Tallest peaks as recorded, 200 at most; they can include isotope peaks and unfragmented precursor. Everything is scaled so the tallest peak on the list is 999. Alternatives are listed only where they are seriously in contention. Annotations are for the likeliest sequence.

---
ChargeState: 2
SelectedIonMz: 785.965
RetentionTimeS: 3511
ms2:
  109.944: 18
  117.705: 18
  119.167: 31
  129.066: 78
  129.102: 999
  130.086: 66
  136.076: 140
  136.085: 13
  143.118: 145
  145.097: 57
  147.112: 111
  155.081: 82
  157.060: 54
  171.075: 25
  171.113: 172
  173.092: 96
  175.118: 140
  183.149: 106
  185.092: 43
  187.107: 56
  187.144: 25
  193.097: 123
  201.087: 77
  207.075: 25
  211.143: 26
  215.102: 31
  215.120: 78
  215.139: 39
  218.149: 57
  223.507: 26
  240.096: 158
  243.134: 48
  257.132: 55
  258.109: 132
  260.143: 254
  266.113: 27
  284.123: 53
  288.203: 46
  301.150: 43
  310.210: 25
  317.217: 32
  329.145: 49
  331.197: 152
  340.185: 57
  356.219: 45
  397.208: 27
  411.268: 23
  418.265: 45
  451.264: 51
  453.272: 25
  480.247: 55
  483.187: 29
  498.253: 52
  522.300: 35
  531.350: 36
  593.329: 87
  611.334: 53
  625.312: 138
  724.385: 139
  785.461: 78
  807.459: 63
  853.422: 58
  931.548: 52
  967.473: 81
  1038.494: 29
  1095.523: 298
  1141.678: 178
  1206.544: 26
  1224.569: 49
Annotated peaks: 147.112 y1, 218.149 y2, 317.217 y3, 418.265 y4, 531.350 y5, 931.548 y9, 1141.678 y11, 171.113 b2, 129.102 y1-H2O, 130.086 y1-NH3, 143.118 a2
Proposed sequence: AVMKPIEGTILTVAK, secure
Molecular formula: C71H127N17O20S
Calculated monoisotopic mass: 1569.9164 Da
Explained intensity: 32%
Bond coverage: 8 of 14
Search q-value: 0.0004
Source protein: DAK2 domain fusion YloV family protein (BG04_1146, A0A0B6AIX0)
Residues: 124-138
Taxon: Priestia megaterium
Measured neutral mass: 1569.915 Da

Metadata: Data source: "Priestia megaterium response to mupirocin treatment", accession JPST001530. Sample: Priestia megaterium NBRC 15308 = ATCC 14581. Recorded for this sample: strain: NBRC 15308 (ATCC 14581). The protease here was trypsin. For these measurements the instrument was Q Exactive.